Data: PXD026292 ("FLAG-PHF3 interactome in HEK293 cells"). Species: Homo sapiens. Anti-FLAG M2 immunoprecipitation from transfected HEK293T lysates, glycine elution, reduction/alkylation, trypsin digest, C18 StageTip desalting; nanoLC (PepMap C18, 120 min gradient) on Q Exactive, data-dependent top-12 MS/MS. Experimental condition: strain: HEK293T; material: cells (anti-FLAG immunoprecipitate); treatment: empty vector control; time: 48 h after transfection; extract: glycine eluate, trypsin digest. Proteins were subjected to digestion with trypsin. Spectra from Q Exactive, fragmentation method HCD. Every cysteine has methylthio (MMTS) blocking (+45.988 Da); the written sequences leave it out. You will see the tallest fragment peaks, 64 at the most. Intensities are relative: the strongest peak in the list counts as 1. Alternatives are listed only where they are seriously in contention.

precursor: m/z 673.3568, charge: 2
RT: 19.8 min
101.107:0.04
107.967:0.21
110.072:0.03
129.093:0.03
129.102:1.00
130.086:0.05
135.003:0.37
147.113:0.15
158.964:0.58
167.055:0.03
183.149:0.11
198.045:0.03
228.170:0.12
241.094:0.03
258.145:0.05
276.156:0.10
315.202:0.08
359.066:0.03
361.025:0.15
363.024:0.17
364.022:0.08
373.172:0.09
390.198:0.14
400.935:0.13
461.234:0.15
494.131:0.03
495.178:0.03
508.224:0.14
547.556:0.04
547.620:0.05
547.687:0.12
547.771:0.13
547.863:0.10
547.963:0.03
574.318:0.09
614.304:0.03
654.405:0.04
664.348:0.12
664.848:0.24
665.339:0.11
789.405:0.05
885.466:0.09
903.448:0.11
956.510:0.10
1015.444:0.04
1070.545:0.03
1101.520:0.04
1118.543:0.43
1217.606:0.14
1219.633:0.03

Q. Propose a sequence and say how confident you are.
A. KVSQNSQLANEK, probability 99%

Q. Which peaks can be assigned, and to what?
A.
147.113	y1
276.156	y2
390.198	y3
461.234	y4
574.318	y5
789.405	y7
903.448	y8
1118.543	y10
1217.606	y11
228.170	b2
315.202	b3
885.466	b8
956.510	b9
1070.545	b10
129.102	y1-H2O
130.086	y1-NH3
258.145	y2-H2O
373.172	y3-NH3
1101.520	y10-NH3
101.107	a1
664.348	precursor-H2O^2
664.848	precursor-NH3^2

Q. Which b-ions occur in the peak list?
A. b2, b3, b8, b9 and b10.

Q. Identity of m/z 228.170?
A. The annotation at m/z 228.170 is b2, which stands for the first 2 residues (KV), charge 1+.